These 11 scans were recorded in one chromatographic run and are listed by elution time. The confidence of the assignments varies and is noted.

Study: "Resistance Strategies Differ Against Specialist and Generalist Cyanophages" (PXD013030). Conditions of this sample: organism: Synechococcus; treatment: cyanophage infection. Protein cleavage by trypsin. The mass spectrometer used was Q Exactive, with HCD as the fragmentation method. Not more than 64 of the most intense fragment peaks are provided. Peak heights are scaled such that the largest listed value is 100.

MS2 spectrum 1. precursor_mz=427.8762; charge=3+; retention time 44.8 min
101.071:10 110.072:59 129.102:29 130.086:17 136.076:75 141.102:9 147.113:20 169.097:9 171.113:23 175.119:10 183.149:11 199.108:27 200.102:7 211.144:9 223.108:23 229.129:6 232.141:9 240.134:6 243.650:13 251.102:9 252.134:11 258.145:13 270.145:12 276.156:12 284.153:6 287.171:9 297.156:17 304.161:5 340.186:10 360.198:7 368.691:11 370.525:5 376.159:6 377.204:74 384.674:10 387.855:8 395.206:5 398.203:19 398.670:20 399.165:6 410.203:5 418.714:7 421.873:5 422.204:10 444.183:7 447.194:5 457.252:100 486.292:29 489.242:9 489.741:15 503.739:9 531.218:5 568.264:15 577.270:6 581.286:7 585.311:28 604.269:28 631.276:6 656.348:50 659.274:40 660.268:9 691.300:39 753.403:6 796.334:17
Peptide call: [Carbamidomethyl]-DRDSQHPIEK
Assignment confidence: unlikely
Also possible: D[Carbamidomethyl]RDSQHPIEK, unlikely; DRD[Carbamidomethyl]SQHPIEK, unlikely
These differ only in where the modification sits.
Precursor neutral mass: 1280.607 Da
Annotation for the first candidate:
| m/z | ion |
|---|---|
| 101.071 | immonium Q |
| 110.072 | immonium H |
| 129.102 | y1-H2O |
| 130.086 | y1-NH3 |
| 147.113 | y1 |
| 243.650 | y4(2+) |
| 258.145 | y2-H2O |
| 276.156 | y2 |
| 340.186 | internal PIE |
| 370.525 | y9(3+) |
| 398.670 | b6(2+) |
| 421.873 | prec-H2O(3+) |
| 422.204 | prec-NH3(3+) |
| 444.183 | b3 |
| 447.194 | b7(2+) |
| 486.292 | y4 |
| 503.739 | b8(2+) |
| 531.218 | b4 |
| 568.264 | b9(2+) |
| 631.276 | a5 |
| 659.274 | b5 |
| 796.334 | b6 |

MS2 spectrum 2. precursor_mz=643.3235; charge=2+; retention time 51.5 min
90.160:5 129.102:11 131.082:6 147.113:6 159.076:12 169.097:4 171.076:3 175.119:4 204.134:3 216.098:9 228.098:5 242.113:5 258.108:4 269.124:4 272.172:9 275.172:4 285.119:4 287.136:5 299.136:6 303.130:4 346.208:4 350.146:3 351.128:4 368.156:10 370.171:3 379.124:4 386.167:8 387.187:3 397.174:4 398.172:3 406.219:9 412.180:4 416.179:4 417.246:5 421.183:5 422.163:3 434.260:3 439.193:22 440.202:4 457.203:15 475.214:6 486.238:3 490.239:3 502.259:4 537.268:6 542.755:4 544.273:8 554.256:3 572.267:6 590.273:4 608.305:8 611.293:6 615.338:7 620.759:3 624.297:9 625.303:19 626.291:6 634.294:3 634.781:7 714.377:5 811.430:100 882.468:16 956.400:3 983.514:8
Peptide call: none found
Precursor neutral mass: 1284.632 Da

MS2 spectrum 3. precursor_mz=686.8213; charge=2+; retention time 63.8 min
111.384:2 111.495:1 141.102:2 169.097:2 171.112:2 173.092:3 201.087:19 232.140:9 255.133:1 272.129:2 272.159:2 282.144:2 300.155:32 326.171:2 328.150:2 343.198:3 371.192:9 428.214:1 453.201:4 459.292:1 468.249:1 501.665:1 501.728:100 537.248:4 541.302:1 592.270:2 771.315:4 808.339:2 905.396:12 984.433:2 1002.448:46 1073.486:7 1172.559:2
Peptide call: AEVAPPSETSGN[Deamidated]GR
Assignment confidence: probable
Also possible: none
Modified residues: deamidation on N12 | Molecular formula: C55H89N17O24 | Precursor error: +1.0 ppm | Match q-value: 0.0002 | Precursor neutral mass: 1371.628 Da
Annotation:
| m/z | ion |
|---|---|
| 141.102 | internal AP-CO |
| 169.097 | internal AP |
| 171.112 | internal VA |
| 173.092 | a2 |
| 201.087 | b2 |
| 232.140 | y2 |
| 272.159 | a3 |
| 282.144 | b3-H2O |
| 300.155 | b3 |
| 343.198 | a4 |
| 371.192 | b4 |
| 453.201 | y9(2+) |
| 468.249 | b5 |
| 501.728 | y10(2+) |
| 537.248 | y11(2+) |
| 592.270 | y6 |
| 808.339 | y8 |
| 905.396 | y9 |
| 984.433 | y10-H2O |
| 1002.448 | y10 |
| 1073.486 | y11 |
| 1172.559 | y12 |

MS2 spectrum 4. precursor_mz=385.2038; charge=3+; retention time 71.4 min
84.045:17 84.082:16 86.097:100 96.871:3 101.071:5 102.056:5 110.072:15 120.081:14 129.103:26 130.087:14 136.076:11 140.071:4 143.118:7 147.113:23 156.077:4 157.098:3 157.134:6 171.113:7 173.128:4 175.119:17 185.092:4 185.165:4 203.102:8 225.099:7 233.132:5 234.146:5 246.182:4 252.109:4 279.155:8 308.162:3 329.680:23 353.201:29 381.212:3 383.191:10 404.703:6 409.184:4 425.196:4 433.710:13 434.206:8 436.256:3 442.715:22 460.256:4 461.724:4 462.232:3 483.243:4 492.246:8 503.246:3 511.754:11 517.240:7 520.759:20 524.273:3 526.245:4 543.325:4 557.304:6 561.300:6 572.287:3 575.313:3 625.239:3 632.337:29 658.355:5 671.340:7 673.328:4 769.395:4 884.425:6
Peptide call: IGVN[Deamidated]HGSLAER
Assignment confidence: confident
Also possible: none
Modified residues: deamidation on N4 | Molecular formula: C48H80N16O17 | Precursor error: +0.7 ppm | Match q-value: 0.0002 | Precursor neutral mass: 1152.590 Da
Annotation:
| m/z | ion |
|---|---|
| 84.045 | immonium E-H2O |
| 86.097 | immonium L/I |
| 102.056 | immonium E |
| 110.072 | immonium H |
| 129.103 | internal GV-CO |
| 143.118 | a2 |
| 157.098 | internal GV |
| 171.113 | b2 |
| 175.119 | y1 |
| 279.155 | y5-H2O(2+) |
| 308.162 | y6-NH3(2+) |
| 409.184 | internal GVN[Deamidated]H |
| 433.710 | y8-H2O(2+) |
| 434.206 | y8-NH3(2+) |
| 442.715 | y8(2+) |
| 483.243 | y9-H2O(2+) |
| 492.246 | y9(2+) |
| 511.754 | y10-H2O(2+) |
| 520.759 | y10(2+) |
| 557.304 | y5-H2O |
| 575.313 | y5 |
| 632.337 | y6 |
| 769.395 | y7 |
| 884.425 | y8 |

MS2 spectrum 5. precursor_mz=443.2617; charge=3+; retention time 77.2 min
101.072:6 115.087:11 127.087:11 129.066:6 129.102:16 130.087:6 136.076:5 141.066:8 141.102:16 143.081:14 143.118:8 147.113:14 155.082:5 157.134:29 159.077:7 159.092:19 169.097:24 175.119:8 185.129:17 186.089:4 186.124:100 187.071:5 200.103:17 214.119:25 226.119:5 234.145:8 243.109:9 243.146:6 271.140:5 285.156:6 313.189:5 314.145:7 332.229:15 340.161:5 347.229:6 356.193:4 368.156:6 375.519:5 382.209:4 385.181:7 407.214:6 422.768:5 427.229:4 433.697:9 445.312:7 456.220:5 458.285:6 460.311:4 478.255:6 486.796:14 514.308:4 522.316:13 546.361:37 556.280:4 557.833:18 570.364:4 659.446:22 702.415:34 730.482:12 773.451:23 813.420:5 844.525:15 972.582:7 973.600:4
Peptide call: NVAAGANAITLK[Carbamidomethyl]K
Assignment confidence: probable
Also possible: none
Modified residues: carbamidomethylation on K12 | Molecular formula: C57H102N18O18 | Precursor error: +1.0 ppm | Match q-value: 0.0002 | Precursor neutral mass: 1326.763 Da
Annotation:
| m/z | ion |
|---|---|
| 101.072 | internal AG-CO |
| 115.087 | internal AA-CO |
| 129.066 | internal AG |
| 129.102 | y1-H2O |
| 130.087 | y1-NH3 |
| 143.081 | internal AA |
| 147.113 | y1 |
| 157.134 | internal AI-CO |
| 185.129 | internal AI |
| 186.089 | internal AN |
| 186.124 | a2 |
| 200.103 | internal AAG |
| 214.119 | b2 |
| 243.109 | internal GAN |
| 271.140 | internal AAGA |
| 285.156 | b3 |
| 314.145 | internal AGAN |
| 332.229 | y2 |
| 356.193 | b4 |
| 422.768 | y7(2+) |
| 445.312 | y3 |
| 458.285 | y8(2+) |
| 486.796 | y9(2+) |
| 522.316 | y10(2+) |
| 546.361 | y4 |
| 557.833 | y11(2+) |
| 659.446 | y5 |
| 730.482 | y6 |
| 844.525 | y7 |
| 972.582 | y9 |

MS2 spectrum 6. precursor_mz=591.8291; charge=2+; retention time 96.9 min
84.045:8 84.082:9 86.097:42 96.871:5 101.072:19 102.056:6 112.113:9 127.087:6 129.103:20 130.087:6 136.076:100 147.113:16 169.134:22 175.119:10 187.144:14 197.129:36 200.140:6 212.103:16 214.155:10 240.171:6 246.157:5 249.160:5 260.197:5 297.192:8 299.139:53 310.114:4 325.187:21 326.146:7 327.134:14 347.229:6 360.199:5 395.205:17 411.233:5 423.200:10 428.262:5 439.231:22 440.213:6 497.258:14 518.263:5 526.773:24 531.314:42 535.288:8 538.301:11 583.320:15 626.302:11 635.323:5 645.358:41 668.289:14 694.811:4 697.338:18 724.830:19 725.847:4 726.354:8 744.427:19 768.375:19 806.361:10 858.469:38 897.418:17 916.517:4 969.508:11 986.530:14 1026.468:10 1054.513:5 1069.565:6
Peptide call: no confident match
Precursor neutral mass: 1181.644 Da

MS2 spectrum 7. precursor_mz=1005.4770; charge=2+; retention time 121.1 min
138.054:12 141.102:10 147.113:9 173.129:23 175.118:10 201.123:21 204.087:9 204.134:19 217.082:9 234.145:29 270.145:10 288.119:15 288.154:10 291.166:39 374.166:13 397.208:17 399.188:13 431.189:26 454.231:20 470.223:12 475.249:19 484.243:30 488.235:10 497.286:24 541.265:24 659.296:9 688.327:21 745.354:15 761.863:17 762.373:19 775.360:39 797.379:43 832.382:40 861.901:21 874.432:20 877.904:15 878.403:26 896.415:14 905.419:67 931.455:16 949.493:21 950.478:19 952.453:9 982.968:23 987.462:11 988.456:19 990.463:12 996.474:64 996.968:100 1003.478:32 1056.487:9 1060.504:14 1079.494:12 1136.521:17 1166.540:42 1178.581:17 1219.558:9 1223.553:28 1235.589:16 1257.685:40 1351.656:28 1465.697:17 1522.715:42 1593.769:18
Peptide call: SLSEAGNK[Carbamidomethyl]YEVSGFSYSK
Assignment confidence: likely
Also possible: none
Precursor neutral mass: 2008.939 Da
Annotation:
| m/z | ion |
|---|---|
| 147.113 | y1 |
| 173.129 | a2 |
| 201.123 | b2 |
| 217.082 | internal SE |
| 234.145 | y2 |
| 270.145 | b3-H2O |
| 288.119 | internal SEA |
| 288.154 | b3 |
| 397.208 | y3 |
| 399.188 | b4-H2O |
| 470.223 | b5-H2O |
| 484.243 | y4 |
| 488.235 | b5 |
| 659.296 | b7 |
| 688.327 | y6 |
| 761.863 | y13(2+) |
| 775.360 | y7 |
| 797.379 | y14(2+) |
| 861.901 | y15(2+) |
| 874.432 | y8 |
| 896.415 | y16-H2O(2+) |
| 905.419 | y16(2+) |
| 996.474 | prec-H2O(2+) |
| 996.968 | prec-NH3(2+) |
| 1003.478 | y9 |
| 1136.521 | b10 |
| 1166.540 | y10 |
| 1235.589 | b11 |
| 1351.656 | y11 |
| 1465.697 | y12 |
| 1522.715 | y13 |

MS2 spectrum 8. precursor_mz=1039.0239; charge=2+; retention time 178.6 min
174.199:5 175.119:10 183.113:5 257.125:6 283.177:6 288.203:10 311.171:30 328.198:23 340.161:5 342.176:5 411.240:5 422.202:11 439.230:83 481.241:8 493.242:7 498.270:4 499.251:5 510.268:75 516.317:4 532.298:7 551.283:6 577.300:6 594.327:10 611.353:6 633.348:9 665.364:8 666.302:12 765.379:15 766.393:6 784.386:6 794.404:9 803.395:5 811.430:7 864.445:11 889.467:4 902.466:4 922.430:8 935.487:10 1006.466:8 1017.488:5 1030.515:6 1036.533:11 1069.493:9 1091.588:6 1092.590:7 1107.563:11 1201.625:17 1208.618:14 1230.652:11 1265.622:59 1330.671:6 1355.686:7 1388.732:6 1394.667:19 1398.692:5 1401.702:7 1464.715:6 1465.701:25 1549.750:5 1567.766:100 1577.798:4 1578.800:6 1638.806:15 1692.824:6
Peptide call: [Delta:H(2)C(2)]-VGQQAPDFTATAVVDQEFK
Assignment confidence: probable
Also possible: none
Modified residues: an acetaldehyde adduct on the N-terminus | Precursor error: +8.1 ppm | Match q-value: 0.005 | Precursor neutral mass: 2076.033 Da
Annotation:
| m/z | ion |
|---|---|
| 183.113 | b2 |
| 257.125 | internal QQ |
| 283.177 | a3 |
| 311.171 | b3 |
| 422.202 | b4-NH3 |
| 439.230 | b4 |
| 493.242 | b5-NH3 |
| 510.268 | b5 |
| 551.283 | y4 |
| 765.379 | y6 |
| 784.386 | y14(2+) |
| 864.445 | y7 |
| 935.487 | y8 |
| 1036.533 | y9 |
| 1107.563 | y10 |
| 1208.618 | y11 |
| 1355.686 | y12 |
| 1549.750 | y14-H2O |
| 1567.766 | y14 |
| 1638.806 | y15 |

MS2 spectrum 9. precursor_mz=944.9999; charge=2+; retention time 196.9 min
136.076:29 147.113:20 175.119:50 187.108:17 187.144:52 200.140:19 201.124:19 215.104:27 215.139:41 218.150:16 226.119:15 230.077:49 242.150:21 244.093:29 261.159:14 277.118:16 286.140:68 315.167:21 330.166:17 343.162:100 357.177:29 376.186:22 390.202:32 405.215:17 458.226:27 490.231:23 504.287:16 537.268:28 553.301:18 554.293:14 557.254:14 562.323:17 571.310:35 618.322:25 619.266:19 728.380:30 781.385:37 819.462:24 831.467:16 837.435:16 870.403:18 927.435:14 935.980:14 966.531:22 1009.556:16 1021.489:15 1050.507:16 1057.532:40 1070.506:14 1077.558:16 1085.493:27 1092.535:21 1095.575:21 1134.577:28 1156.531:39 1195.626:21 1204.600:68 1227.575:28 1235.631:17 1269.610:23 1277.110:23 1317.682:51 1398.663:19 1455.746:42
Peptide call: TLDQLLFLYYNKNDK via the M+1 peak
Assignment confidence: confident
Also possible: none
Modified residues: none | Molecular formula: C88H134N20O26 | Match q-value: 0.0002 | Precursor neutral mass: 1887.985 Da (M+1 peak)
Annotation:
| m/z | ion |
|---|---|
| 136.076 | immonium Y |
| 147.113 | y1 |
| 187.144 | a2 |
| 215.139 | b2 |
| 330.166 | b3 |
| 357.177 | internal LDQ |
| 376.186 | y3 |
| 458.226 | b4 |
| 553.301 | b5-H2O |
| 571.310 | b5 |
| 618.322 | y5 |
| 781.385 | y6 |
| 831.467 | b7 |
| 837.435 | y13(2+) |
| 935.980 | prec-NH3(2+) |
| 1057.532 | y8 |
| 1204.600 | y9 |
| 1317.682 | y10 |

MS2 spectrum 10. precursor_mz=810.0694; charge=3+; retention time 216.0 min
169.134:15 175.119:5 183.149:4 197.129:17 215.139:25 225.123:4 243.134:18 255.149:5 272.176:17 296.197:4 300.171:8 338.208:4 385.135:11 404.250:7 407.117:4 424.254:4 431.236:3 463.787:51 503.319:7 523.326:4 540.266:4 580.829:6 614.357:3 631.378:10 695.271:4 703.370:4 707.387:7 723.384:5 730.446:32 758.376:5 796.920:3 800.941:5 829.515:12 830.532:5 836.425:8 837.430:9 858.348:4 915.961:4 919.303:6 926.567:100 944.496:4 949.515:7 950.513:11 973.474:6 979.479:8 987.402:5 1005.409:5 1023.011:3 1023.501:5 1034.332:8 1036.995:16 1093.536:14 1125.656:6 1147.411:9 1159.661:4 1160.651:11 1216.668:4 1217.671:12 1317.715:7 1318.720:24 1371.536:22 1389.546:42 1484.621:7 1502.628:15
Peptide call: ELLDSYDFPGDDIPVVQVSGLK and a sodium ion in place of a proton (+21.982 Da), position not fixed by the fragments
Assignment confidence: probable
Also possible: none
Precursor neutral mass: 2427.186 Da
Annotation:
| m/z | ion |
|---|---|
| 169.134 | internal PV-CO |
| 197.129 | internal PV |
| 215.139 | a2 |
| 225.123 | b2-H2O |
| 243.134 | b2 |
| 296.197 | internal PVV |
| 338.208 | b3-H2O |
| 404.250 | y4 |
| 407.117 | internal PGD[Cation:Na]D |
| 424.254 | internal PVVQ |
| 463.787 | y9(2+) |
| 503.319 | y5 |
| 523.326 | internal PVVQV |
| 540.266 | b5-H2O |
| 614.357 | y6-NH3 |
| 631.378 | y6 |
| 723.384 | y14(2+) |
| 730.446 | y7 |
| 796.920 | y15(2+) |
| 829.515 | y8 |
| 926.567 | y9 |
| 979.479 | y18(2+) |
| 1036.995 | y19(2+) |
| 1093.536 | y20(2+) |
| 1371.536 | b12-H2O |
| 1389.546 | b12 |
| 1484.621 | b13-H2O |
| 1502.628 | b13 |

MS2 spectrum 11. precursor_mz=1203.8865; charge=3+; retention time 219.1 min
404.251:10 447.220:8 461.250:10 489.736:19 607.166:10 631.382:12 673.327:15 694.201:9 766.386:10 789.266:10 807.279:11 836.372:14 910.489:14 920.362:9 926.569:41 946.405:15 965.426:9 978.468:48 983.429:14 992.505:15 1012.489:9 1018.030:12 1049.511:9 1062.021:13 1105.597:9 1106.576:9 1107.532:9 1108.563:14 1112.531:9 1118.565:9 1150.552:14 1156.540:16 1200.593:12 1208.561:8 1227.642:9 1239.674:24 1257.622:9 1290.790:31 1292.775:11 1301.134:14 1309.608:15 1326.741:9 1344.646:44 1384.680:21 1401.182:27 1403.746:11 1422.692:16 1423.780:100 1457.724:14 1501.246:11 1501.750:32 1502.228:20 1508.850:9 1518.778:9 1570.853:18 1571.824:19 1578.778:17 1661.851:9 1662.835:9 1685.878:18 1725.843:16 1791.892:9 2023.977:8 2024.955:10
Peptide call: SDDC[Carbamidomethyl]ESLLSSDYIVNEDFDLGQITNEEFKPK via the M+2 peak
Assignment confidence: probable
Also possible: none
Modified residues: carbamidomethylation on C4 | Molecular formula: C155H235N37O60S | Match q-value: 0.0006 | Precursor neutral mass: 3608.638 Da (M+2 peak)
Annotation:
| m/z | ion |
|---|---|
| 607.166 | b5 |
| 694.201 | b6 |
| 789.266 | b7-H2O |
| 807.279 | b7 |
| 920.362 | b8 |
| 992.505 | y8 |
| 1012.489 | y17(2+) |
| 1062.021 | y18(2+) |
| 1105.597 | y9 |
| 1118.565 | y19(2+) |
| 1257.622 | y21(2+) |
| 1301.134 | y22(2+) |
| 1344.646 | y23(2+) |
| 1401.182 | y24(2+) |
| 1403.746 | y12 |
| 1457.724 | y25(2+) |
| 1501.246 | y26(2+) |
| 1501.750 | y13-NH3 |
| 1518.778 | y13 |
| 2023.977 | y17 |